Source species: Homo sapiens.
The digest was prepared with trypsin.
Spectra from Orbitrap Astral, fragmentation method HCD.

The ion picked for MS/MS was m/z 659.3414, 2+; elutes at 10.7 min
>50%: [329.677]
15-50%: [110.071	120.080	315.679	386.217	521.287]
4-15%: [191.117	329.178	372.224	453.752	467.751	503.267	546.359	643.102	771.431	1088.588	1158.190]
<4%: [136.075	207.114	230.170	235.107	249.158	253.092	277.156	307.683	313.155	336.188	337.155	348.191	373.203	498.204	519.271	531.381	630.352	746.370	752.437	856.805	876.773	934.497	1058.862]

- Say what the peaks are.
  [(521.287, "b2"), (110.071, "imm. H"), (386.217, "b4(2+)"), (120.080, "imm. F"), (467.751, "b5(2+)"), (771.431, "b4"), (503.267, "b6(2+)"), (313.155, "y2"), (207.114, "int(YA-CO)"), (136.075, "imm. Y"), (934.497, "b5"), (235.107, "int(YA)"), (249.158, "int(LY-CO)"), (277.156, "int(LY)"), (630.352, "a3"), (348.191, "int(LYA)"), (253.092, "int(DH)")]

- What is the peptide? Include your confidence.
  (tmtpro)-TDHLYAFF
Probability correct: 0.90

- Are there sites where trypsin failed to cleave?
  There are none.

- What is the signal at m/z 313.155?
  That's y2 at m/z 313.155, in other words the last 2 residues (FF), charge 1+.